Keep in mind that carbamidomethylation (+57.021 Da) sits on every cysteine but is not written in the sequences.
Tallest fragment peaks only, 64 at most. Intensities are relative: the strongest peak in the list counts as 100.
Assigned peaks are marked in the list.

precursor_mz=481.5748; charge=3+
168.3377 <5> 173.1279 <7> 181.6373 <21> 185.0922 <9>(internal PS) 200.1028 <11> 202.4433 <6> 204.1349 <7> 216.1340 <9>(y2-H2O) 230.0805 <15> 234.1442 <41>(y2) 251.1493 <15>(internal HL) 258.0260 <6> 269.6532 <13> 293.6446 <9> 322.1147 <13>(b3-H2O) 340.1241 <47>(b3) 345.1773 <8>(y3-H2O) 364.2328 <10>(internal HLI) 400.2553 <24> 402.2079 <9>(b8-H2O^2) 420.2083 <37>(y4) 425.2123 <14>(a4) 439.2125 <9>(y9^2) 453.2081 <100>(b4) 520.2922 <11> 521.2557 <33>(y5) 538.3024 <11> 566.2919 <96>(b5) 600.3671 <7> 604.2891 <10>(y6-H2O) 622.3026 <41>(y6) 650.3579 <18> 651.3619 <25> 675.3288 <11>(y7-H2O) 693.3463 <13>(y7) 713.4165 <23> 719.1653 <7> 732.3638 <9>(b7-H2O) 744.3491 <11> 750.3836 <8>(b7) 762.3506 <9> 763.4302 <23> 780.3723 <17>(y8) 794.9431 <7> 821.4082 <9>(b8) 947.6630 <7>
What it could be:
- DSHLIPSATTGESK, 99%
Mods: none; Elemental formula: C60H99N17O24; Precursor error: -1.6 ppm; Bonds covered: 9 of 13; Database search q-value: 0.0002; Measured neutral mass: 1441.703 Da

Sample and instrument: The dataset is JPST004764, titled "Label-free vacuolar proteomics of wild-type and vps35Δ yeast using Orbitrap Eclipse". Sample organism: Saccharomyces cerevisiae. Experimental condition: strain: BY4741; material: isolated vacuoles; genotype: wild type; time: stationary phase. The proteins underwent trypsin digestion. Note that the data were acquired on Orbitrap Eclipse with HCD fragmentation.